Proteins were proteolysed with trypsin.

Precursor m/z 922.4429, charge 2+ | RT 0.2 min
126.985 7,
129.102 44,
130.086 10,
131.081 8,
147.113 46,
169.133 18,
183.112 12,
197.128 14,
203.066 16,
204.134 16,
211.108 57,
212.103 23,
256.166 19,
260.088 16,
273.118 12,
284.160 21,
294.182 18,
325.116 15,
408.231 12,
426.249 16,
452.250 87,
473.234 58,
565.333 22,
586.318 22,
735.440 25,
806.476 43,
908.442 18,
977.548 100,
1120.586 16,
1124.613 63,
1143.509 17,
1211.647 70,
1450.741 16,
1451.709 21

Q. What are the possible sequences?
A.
1) SDGTNGTSFGNAGLISAFK (99%)

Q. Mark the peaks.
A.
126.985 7 [none],
129.102 44 [y1-H2O],
130.086 10 [y1-NH3],
131.081 8 [none],
147.113 46 [y1],
169.133 18 [none],
183.112 12 [none],
197.128 14 [none],
203.066 16 [b2],
204.134 16 [none],
211.108 57 [none],
212.103 23 [none],
256.166 19 [none],
260.088 16 [b3],
273.118 12 [GTN internal],
284.160 21 [none],
294.182 18 [y2],
325.116 15 [none],
408.231 12 [none],
426.249 16 [none],
452.250 87 [y4],
473.234 58 [none],
565.333 22 [y5],
586.318 22 [none],
735.440 25 [y7],
806.476 43 [y8],
908.442 18 [none],
977.548 100 [y10],
1120.586 16 [none],
1124.613 63 [y11],
1143.509 17 [none],
1211.647 70 [y12],
1450.741 16 [none],
1451.709 21 [none]

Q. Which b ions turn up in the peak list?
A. b2 and b3.

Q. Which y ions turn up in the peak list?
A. y1, y2, y4, y5, y7, y8, y10, y11 and y12.